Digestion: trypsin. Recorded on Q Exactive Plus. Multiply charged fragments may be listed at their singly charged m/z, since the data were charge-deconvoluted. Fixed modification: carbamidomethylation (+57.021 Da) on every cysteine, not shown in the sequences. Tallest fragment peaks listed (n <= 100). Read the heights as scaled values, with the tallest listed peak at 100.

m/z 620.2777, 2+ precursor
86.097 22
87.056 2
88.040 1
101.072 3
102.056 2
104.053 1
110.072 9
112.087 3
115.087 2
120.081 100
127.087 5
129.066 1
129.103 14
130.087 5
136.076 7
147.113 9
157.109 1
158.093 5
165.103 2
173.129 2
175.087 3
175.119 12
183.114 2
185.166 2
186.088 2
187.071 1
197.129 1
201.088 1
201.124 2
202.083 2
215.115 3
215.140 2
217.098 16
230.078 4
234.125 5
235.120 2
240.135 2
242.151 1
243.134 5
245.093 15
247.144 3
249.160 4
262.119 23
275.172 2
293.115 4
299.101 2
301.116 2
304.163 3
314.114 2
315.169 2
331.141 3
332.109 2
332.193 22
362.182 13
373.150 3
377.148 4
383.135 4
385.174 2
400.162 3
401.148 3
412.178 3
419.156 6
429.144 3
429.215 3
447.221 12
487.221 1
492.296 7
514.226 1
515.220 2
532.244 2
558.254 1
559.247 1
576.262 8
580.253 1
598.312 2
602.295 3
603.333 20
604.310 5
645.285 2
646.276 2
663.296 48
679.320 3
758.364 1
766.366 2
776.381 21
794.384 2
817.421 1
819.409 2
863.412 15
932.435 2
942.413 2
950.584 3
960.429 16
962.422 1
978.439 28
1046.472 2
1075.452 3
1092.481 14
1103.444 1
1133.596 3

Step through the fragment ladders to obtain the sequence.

The precursor has m/z 620.2777 and charge 2+, which gives a neutral mass of 1238.541 Da.

From the C-terminus, the y series, with water plus one proton (19.018) as its origin:
y1 147.113: +128.095 = K
y2 275.172: +128.059 = Q
y3 332.193: +57.021 = G
y4 447.221: +115.028 = D
y5 576.262: +129.041 = E
y6 663.296: +87.034 = S
y7 776.381: +113.085 = L/I
y8 863.412: +87.031 = S
y9 978.439: +115.027 = possibly D
y10 1092.481: +114.042 = N
Step from the final y ion to the whole peptide (MH+): 147.07 = F

b ions in order from the N-terminus, measured from a proton (1.007):
b2 262.119: +261.112 = a gap that fits F + N (order open)
b3 377.148: +115.029 = possibly D

Putting the steps together: FN<115.029>SLSEDGQK. This is not a full sequence. I and L are not distinguished.

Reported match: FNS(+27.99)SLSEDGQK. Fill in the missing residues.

S(+27.99) weighs 115.027, for the gap of 115.029.
Total: 1238.542 Da calculated, 1238.541 Da from the precursor.

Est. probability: 90%
Peak assignments: {"147.11": "y1+", "275.17": "y2+", "332.19": "y3+", "447.22": "y4+", "576.26": "y5+", "663.30": "y6+", "776.38": "y7+", "863.41": "y8+", "978.44": "y9+", "1092.48": "y10+", "262.12": "b2+", "377.15": "b3+", "129.10": "y1-H2O+", "130.09": "y1-NH3+", "315.17": "y3-NH3+", "429.22": "y4-H2O+", "558.25": "y5-H2O+", "645.29": "y6-H2O+", "758.36": "y7-H2O+", "960.43": "y9-H2O+", "245.09": "b2-NH3+", "559.25": "b5-H2O+", "234.13": "a2+", "158.09": "int GQ-CO", "173.13": "int SL-CO", "183.11": "int SL-H2O", "186.09": "int GQ", "201.12": "int SL", "202.08": "int NS(+27.99)-CO", "230.08": "int NS(+27.99)", "301.12": "int DGQ", "332.11": "int SED", "86.10": "immonium L/I", "87.06": "immonium N", "88.04": "immonium D", "101.07": "immonium Q", "102.06": "immonium E", "120.08": "immonium F"}